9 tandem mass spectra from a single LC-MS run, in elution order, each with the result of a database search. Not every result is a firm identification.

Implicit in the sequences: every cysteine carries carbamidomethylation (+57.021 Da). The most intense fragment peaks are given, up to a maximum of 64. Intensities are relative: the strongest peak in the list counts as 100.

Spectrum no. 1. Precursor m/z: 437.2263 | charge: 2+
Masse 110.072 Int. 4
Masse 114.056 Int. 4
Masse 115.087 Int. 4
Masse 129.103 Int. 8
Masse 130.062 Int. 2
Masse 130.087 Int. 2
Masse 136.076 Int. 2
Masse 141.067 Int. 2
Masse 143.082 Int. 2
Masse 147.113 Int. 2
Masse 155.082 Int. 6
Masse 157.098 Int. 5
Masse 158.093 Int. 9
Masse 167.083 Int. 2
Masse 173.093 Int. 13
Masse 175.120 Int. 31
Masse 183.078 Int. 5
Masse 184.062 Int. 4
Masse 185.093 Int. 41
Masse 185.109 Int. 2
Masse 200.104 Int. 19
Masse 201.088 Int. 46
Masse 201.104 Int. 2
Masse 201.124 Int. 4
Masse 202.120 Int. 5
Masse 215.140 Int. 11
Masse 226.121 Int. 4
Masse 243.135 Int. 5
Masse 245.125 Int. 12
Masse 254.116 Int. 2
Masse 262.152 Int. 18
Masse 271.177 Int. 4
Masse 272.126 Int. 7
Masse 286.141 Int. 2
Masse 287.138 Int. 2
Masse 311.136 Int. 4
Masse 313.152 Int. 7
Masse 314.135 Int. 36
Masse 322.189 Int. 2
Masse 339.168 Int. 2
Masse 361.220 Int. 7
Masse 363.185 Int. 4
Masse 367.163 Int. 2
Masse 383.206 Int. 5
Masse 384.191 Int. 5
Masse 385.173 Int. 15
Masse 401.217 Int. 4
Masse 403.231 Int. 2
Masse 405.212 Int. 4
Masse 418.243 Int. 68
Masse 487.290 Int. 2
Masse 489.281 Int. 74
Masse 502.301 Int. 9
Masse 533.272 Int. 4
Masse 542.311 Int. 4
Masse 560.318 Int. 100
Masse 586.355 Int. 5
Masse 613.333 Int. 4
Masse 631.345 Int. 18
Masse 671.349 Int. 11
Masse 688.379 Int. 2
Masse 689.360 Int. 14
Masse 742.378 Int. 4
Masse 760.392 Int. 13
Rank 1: [Carbamyl]-AAQAAGVSR [highly likely]
Protein match: Calpain-8 (CAPN8, A6NHC0)
Neutral mass: 872.438 Da
Identified fragments: internal-AA-CO = 115.087, internal-GV-CO = 129.103, internal-AA = 143.082, internal-GV = 157.098, a2 = 158.093, y1 = 175.120, internal-AQ = 200.104, y2-NH3 = 245.125, y2 = 262.152, y3 = 361.220, y4-NH3 = 401.217, y4 = 418.243, y5 = 489.281, y6-H2O = 542.311, y6 = 560.318, y7-NH3 = 671.349, y7 = 688.379

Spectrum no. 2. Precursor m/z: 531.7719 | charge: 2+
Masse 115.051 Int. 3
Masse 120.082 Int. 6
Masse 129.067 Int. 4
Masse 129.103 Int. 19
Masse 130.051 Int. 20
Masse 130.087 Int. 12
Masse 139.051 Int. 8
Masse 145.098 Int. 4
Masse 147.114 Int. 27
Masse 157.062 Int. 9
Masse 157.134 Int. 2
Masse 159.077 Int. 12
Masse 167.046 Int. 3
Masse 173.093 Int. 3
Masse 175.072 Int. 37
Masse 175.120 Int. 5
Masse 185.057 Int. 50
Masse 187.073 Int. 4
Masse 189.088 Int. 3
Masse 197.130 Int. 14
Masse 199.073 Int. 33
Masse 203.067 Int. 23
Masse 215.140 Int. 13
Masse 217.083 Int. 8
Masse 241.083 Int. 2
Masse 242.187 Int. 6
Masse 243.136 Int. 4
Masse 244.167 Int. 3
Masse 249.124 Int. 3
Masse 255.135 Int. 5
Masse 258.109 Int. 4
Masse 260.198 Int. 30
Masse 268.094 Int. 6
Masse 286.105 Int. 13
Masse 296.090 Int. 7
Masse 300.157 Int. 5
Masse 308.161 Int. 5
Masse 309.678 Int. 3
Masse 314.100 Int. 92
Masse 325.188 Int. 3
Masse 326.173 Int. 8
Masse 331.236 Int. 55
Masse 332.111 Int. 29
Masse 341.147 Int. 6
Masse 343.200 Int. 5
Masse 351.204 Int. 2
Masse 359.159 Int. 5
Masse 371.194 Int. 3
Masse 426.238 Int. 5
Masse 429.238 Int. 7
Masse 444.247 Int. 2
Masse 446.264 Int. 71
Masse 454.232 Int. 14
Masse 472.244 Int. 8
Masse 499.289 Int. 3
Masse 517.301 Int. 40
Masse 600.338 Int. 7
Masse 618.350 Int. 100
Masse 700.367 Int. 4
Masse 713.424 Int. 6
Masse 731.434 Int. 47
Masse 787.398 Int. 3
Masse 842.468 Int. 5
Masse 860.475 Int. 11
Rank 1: DSEITAN[Deamidated]ALK [almost certain]
Protein match: Calpain-8 (CAPN8, A6NHC0)
Neutral mass: 1061.529 Da
Identified fragments: y1-H2O = 129.103, y1-NH3 = 130.087, internal-TA-CO = 145.098, y1 = 147.114, internal-AN[Deamidated]-CO = 159.077, internal-TA = 173.093, a2 = 175.072, b2-H2O = 185.057, internal-AN[Deamidated] = 187.073, internal-SE-CO = 189.088, internal-IT-H2O = 197.130, internal-SE-H2O = 199.073, b2 = 203.067, internal-IT = 215.140, internal-SE = 217.083, y2-H2O = 242.187, internal-EI = 243.136, internal-AN[Deamidated]A = 258.109, y2 = 260.198, internal-N[Deamidated]AL = 300.157, y6^2 = 309.678, b3-H2O = 314.100, y3 = 331.236, b3 = 332.111, internal-TAN[Deamidated]A = 359.159, internal-AN[Deamidated]AL = 371.194, y4-NH3 = 429.238, y4 = 446.264, y5 = 517.301, y6-H2O = 600.338, y6 = 618.350, y7-H2O = 713.424, y7 = 731.434, y8-H2O = 842.468, y8 = 860.475

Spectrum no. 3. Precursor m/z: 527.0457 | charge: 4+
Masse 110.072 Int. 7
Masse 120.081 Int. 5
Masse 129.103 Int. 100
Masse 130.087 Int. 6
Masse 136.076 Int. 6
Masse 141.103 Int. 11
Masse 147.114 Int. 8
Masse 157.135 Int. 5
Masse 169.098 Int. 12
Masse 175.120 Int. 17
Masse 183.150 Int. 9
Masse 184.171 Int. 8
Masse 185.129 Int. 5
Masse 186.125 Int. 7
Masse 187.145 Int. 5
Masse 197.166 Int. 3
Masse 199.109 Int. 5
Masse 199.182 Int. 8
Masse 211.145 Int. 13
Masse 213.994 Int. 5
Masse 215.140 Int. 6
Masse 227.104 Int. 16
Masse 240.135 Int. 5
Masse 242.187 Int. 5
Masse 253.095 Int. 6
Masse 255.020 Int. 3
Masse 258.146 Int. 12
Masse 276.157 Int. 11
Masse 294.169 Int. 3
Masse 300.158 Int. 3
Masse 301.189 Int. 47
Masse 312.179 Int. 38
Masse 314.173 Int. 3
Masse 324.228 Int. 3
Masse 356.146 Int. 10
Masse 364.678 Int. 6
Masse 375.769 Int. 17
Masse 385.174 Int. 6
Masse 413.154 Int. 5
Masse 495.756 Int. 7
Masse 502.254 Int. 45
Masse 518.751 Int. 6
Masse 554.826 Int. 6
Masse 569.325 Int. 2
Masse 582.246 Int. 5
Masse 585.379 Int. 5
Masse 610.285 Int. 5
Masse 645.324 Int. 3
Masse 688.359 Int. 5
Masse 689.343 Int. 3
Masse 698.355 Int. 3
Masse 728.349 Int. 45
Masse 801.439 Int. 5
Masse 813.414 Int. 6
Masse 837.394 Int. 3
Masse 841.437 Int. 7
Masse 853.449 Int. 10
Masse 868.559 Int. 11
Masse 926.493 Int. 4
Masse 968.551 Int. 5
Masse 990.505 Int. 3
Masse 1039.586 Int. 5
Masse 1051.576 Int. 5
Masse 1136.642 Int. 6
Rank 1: LKPATDKDGKPLLPEPEEK [highly likely]
Protein match: Calpastatin (CAST, P20810)
Neutral mass: 2104.154 Da
Identified fragments: y1-H2O = 129.103, y1-NH3 = 130.087, y1 = 147.114, b2 = 242.187, y2-H2O = 258.146, y2 = 276.157, internal-PLL = 324.228, internal-EPE = 356.146, y6^2 = 364.678, internal-PATD = 385.174, y4 = 502.254, internal-PEPEE = 582.246, y6 = 728.349, y7 = 841.437, b9 = 926.493, y9 = 1051.576

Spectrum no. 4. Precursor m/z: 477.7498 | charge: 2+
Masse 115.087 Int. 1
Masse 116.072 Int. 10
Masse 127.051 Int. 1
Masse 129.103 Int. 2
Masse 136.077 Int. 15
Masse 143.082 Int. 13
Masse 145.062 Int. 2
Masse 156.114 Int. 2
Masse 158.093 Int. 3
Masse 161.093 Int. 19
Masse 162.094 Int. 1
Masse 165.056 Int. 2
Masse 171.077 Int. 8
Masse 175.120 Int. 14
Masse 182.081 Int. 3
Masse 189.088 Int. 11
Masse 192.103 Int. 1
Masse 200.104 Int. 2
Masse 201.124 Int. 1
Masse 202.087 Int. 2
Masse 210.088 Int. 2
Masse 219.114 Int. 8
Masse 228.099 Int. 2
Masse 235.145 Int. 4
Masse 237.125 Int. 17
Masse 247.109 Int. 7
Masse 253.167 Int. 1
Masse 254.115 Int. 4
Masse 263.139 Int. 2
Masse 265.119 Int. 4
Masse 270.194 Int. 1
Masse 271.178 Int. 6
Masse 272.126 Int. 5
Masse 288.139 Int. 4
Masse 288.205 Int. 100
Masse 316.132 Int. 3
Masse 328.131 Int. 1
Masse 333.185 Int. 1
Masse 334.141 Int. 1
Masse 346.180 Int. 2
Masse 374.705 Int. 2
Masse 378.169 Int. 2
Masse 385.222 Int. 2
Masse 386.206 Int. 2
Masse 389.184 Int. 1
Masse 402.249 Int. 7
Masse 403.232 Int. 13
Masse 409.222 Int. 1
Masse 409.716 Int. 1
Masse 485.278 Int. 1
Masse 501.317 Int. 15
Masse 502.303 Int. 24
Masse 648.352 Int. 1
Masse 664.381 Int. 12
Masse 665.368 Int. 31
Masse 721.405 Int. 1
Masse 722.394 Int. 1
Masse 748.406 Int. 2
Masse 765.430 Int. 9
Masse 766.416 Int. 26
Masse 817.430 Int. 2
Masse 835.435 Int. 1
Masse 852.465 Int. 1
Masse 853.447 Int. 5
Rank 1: TSTYVN[Deamidated]LR [almost certain]
Protein match: Calpain-8 (CAPN8, A6NHC0)
Neutral mass: 953.485 Da
Identified fragments: imm. Y = 136.077, y1-NH3 = 158.093, a2 = 161.093, a2 M+1 = 162.094, b2-H2O = 171.077, y1 = 175.120, b2 = 189.088, internal-YV-CO = 235.145, internal-TY-CO = 237.125, internal-TY-H2O = 247.109, internal-YV = 263.139, internal-TY = 265.119, y2-H2O = 270.194, y2-NH3 = 271.178, b3-H2O = 272.126, y2 = 288.205, y5^2 = 333.185, y6-H2O^2 = 374.705, internal-YVN[Deamidated] = 378.169, y3-H2O = 385.222, y3-NH3 = 386.206, y3 = 403.232, y4-NH3 = 485.278, y4 = 502.303, y5 = 665.368, y6-H2O = 748.406, y6 = 766.416, y7-H2O = 835.435, y7 = 853.447

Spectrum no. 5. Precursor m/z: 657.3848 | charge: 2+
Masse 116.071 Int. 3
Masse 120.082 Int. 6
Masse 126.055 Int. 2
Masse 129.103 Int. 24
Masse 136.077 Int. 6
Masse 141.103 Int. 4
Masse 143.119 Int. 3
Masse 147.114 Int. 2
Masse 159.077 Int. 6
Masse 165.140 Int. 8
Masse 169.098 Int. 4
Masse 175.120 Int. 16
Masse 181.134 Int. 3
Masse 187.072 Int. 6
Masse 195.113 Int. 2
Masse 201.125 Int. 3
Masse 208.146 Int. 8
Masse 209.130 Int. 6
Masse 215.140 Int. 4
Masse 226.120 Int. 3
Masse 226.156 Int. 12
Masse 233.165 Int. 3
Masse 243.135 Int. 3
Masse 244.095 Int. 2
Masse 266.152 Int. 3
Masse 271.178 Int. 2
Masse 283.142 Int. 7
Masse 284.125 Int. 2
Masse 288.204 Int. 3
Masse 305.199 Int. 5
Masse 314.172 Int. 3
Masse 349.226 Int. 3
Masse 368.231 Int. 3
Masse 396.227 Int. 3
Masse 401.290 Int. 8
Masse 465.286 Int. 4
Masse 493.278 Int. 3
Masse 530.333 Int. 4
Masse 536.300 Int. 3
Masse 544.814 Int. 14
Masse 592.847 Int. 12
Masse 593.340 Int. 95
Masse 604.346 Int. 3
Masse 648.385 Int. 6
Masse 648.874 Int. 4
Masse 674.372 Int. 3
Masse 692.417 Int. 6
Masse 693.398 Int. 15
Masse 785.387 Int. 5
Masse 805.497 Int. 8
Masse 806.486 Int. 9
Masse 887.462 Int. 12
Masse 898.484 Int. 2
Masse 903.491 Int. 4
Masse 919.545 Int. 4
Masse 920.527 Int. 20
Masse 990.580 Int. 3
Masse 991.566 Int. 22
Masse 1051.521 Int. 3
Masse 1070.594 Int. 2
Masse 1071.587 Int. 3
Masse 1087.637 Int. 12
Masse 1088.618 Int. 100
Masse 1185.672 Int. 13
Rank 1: KPPANLYQ[Deamidated]IIR [almost certain]
Protein match: Calpain-8 (CAPN8, A6NHC0)
Neutral mass: 1312.755 Da
Identified fragments: imm. Y = 136.077, internal-PA-CO = 141.103, internal-PA = 169.098, y1 = 175.120, internal-PP = 195.113, b2-H2O = 208.146, b2-NH3 = 209.130, internal-Q[Deamidated]I-CO = 215.140, b2 = 226.156, internal-Q[Deamidated]I = 243.135, internal-PPA = 266.152, y2-NH3 = 271.178, internal-PAN = 283.142, y2 = 288.204, b3-H2O = 305.199, internal-PANL = 396.227, y3 = 401.290, internal-PPANL = 493.278, y4 = 530.333, y9-NH3^2 = 536.300, y9^2 = 544.814, y10^2 = 593.340, b6-NH3 = 604.346, precursor-H2O^2 = 648.385, precursor-NH3^2 = 648.874, y5 = 693.398, y6 = 806.486, y7 = 920.527, y8 = 991.566, y9-NH3 = 1071.587, y9 = 1088.618, y10 = 1185.672

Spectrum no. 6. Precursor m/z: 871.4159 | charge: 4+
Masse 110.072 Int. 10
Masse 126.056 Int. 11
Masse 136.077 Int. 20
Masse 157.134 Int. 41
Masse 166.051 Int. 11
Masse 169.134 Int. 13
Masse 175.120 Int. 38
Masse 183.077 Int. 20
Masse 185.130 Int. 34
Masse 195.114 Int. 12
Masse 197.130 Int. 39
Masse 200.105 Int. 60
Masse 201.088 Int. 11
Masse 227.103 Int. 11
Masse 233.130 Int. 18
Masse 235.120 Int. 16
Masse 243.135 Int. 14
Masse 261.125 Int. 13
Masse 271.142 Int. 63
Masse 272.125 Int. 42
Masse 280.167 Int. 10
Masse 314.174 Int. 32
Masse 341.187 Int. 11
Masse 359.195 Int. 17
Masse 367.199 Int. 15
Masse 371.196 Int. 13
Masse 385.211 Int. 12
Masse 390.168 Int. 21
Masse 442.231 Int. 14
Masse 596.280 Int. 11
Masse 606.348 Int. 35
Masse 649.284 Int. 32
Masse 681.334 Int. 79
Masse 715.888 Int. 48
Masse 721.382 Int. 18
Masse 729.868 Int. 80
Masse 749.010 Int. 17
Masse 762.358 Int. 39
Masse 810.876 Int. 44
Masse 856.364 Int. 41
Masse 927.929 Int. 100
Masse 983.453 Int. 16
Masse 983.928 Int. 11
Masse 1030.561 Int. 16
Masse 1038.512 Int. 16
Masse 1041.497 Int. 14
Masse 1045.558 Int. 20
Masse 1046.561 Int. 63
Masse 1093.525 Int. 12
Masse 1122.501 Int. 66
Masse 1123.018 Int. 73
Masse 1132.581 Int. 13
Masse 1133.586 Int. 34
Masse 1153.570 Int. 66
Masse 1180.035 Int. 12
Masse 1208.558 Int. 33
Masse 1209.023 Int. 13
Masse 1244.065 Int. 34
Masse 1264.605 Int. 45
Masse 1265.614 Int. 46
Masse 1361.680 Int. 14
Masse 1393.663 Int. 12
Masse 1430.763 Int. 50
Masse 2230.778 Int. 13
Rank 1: AQALEIGDVVAGNPYEPHPSEVDQEDDQFRR at M+1 [about even]; or AQALEIGDVVAGN[Deamidated]PYEPHPSEVDQEDDQFRR [less likely]
Deamidation and a 13C precursor both add about 1 Da.
Protein match: Calpain-8 (CAPN8, A6NHC0)
Neutral mass: 3481.634 Da (M+1 peak)
Identified fragments for the leading candidate: imm. H = 110.072, imm. Y = 136.077, y1 = 175.120, b2-NH3 = 183.077, b2 = 200.105, b3 = 271.142, internal-GDV = 272.125, internal-ALE = 314.174, b4-NH3 = 367.199, internal-GDVV = 371.196, internal-IGDV = 385.211, internal-PYE = 390.168, internal-QALE = 442.231, y4 = 606.348, y5 = 721.382, y13^2 = 810.876, y15^2 = 927.929, y16-H2O^2 = 983.453, y16-NH3^2 = 983.928, y8 = 1093.525, y18^2 = 1122.501

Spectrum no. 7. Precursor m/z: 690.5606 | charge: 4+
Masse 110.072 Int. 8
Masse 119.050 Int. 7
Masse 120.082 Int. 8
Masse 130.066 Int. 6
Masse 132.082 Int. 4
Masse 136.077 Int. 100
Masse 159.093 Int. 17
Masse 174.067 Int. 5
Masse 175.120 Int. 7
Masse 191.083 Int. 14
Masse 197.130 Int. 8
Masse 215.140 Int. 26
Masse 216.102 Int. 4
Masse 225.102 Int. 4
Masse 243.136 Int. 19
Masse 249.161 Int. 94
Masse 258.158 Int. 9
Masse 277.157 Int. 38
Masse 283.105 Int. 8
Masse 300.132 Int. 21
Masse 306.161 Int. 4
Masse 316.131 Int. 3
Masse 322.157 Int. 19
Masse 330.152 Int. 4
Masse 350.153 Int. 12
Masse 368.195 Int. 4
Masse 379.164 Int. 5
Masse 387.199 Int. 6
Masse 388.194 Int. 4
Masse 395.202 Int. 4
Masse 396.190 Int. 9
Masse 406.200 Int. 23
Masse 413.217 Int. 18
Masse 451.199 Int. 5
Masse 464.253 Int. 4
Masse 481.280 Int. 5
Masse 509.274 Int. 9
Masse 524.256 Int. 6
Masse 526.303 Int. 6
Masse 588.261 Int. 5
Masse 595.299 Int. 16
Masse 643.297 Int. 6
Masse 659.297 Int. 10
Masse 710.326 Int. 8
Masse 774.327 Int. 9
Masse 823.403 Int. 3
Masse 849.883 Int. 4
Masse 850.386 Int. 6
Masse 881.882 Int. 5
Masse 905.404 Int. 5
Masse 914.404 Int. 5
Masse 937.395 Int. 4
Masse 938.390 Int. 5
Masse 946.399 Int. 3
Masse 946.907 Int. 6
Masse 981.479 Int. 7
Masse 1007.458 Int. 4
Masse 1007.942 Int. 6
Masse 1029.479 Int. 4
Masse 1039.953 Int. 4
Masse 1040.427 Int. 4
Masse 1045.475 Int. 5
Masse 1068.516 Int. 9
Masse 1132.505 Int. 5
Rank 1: YLEIYWETDYNHSGTIDAHEM[Oxidation]R [almost certain]
Protein match: Calpain-8 (CAPN8, A6NHC0)
Neutral mass: 2758.213 Da
Identified fragments: imm. H = 110.072, imm. Y = 136.077, imm. W = 159.093, y1 = 175.120, internal-TI-H2O = 197.130, internal-TI = 215.140, internal-HS = 225.102, internal-LE = 243.136, a2 = 249.161, y2-CH4SO = 258.158, b2 = 277.157, internal-WE = 316.131, y2 = 322.157, y5^2 = 330.152, internal-YW = 350.153, y3-CH4SO = 387.199, b3-H2O = 388.194, b3 = 406.200, y3 = 451.199, y4 = 588.261, y5-CH4SO = 595.299, y5 = 659.297, y6-CH4SO = 710.326, y6 = 774.327, y15-CH4SO^2 = 849.883, y15-CH4SO^2 M+1 = 850.386, y15^2 = 881.882, y16-CH4SO^2 = 914.404, y16-H2O^2 = 937.395, y16^2 = 946.399, y16^2 M+1 = 946.907, y9-CH4SO = 981.479, y9 = 1045.475, y10-CH4SO = 1068.516, y10 = 1132.505

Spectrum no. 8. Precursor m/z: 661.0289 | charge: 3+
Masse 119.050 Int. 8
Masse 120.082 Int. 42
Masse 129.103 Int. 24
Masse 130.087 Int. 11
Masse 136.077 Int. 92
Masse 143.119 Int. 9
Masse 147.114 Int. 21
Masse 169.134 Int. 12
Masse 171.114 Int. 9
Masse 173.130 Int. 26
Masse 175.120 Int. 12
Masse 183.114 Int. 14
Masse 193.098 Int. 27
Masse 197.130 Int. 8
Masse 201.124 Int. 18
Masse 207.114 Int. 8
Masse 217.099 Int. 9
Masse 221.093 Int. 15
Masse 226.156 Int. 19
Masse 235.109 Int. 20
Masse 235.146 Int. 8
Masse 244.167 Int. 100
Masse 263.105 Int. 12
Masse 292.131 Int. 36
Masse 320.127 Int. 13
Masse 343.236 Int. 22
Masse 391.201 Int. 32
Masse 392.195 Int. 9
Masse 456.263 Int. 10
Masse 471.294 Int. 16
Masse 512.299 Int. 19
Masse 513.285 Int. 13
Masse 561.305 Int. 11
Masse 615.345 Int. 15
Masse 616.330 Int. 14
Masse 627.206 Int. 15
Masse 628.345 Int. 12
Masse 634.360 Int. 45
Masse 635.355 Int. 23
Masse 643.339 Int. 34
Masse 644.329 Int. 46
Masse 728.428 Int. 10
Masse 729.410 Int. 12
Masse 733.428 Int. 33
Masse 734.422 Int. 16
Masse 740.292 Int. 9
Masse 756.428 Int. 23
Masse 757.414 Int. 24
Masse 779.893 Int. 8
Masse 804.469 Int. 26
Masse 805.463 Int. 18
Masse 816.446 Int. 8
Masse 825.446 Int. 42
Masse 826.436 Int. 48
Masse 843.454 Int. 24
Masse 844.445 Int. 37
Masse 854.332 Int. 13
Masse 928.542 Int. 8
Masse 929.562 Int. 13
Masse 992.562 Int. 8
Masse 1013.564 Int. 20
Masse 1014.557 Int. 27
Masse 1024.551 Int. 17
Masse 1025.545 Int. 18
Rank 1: RIGQ[Deamidated]GMLSIGYAVYQVPK [highly likely]; or RIGQGMLSIGYAVYQVPK at M+1 [less likely]
Deamidation and a 13C precursor both add about 1 Da.
Protein match: Calpain-8 (CAPN8, A6NHC0)
Neutral mass: 1980.065 Da
Identified fragments for the leading candidate: y1-H2O = 129.103, y1-NH3 = 130.087, imm. Y = 136.077, internal-IG-CO = 143.119, y1 = 147.114, internal-VP-CO = 169.134, internal-IG = 171.114, internal-LS-CO = 173.130, internal-LS-H2O = 183.114, internal-GY-CO = 193.098, internal-VP = 197.130, internal-LS = 201.124, internal-YA-CO = 207.114, internal-GY = 221.093, y2-H2O = 226.156, internal-YA = 235.109, y2 = 244.167, internal-YQ = 292.131, y3 = 343.236, internal-VYQ = 391.201, b4 = 456.263, y4 = 471.294, b5 = 513.285, a6 = 616.330, y5 = 634.360, b6 = 644.329, a7 = 729.410, y6 = 733.428, b7 = 757.414, y7 = 804.469, a8 = 816.446, b8-H2O = 826.436, b8 = 844.445, b10 = 1014.557, y9 = 1024.551

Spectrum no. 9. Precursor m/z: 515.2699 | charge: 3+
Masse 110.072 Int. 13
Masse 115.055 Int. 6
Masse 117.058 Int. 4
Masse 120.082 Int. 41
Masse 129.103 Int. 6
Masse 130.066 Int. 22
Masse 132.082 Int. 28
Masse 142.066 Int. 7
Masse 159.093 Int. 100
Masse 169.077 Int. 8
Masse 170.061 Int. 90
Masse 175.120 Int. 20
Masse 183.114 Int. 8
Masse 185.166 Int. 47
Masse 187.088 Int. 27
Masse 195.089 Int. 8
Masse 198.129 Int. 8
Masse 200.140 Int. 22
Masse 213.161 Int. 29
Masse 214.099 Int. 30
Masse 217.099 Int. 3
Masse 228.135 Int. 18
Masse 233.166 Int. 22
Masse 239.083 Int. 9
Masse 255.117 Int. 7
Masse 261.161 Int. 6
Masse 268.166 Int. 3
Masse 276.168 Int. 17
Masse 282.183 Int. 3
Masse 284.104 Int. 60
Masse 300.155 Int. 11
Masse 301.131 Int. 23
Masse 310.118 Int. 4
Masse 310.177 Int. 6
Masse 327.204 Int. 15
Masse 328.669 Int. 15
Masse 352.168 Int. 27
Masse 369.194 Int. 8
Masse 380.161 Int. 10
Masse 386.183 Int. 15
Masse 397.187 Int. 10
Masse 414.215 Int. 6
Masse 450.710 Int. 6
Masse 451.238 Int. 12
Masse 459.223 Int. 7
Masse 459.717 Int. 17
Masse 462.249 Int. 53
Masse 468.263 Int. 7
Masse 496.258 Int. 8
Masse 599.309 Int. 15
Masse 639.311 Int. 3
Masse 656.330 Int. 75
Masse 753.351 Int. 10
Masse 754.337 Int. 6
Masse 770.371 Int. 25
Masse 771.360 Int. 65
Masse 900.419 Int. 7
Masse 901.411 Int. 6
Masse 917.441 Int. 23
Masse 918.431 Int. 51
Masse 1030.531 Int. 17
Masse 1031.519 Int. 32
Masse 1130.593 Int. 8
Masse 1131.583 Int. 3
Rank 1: WNLVLFN[Deamidated]GHWTR [almost certain]
Protein match: Calpain-8 (CAPN8, A6NHC0)
Neutral mass: 1542.788 Da
Identified fragments: imm. H = 110.072, imm. F = 120.082, imm. W = 159.093, y1 = 175.120, internal-LV-CO = 185.166, internal-GH = 195.089, internal-NL-CO = 200.140, internal-LV = 213.161, internal-NL = 228.135, internal-LF-CO = 233.166, internal-LF = 261.161, y2 = 276.168, b2-NH3 = 284.104, y4^2 = 300.155, b2 = 301.131, internal-N[Deamidated]GH = 310.118, internal-NLV = 327.204, y5^2 = 328.669, y6^2 = 386.183, b3-NH3 = 397.187, b3 = 414.215, y7-H2O^2 = 450.710, y7^2 = 459.717, y3 = 462.249, b4-NH3 = 496.258, y4 = 599.309, y5 = 656.330, y6-H2O = 753.351, y6-NH3 = 754.337, y6 = 771.360, y7-H2O = 900.419, y7 = 918.431, y8 = 1031.519

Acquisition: Sample source (organism): Homo sapiens. Protein digestion was performed with trypsin. Precursor fragmentation: HCD.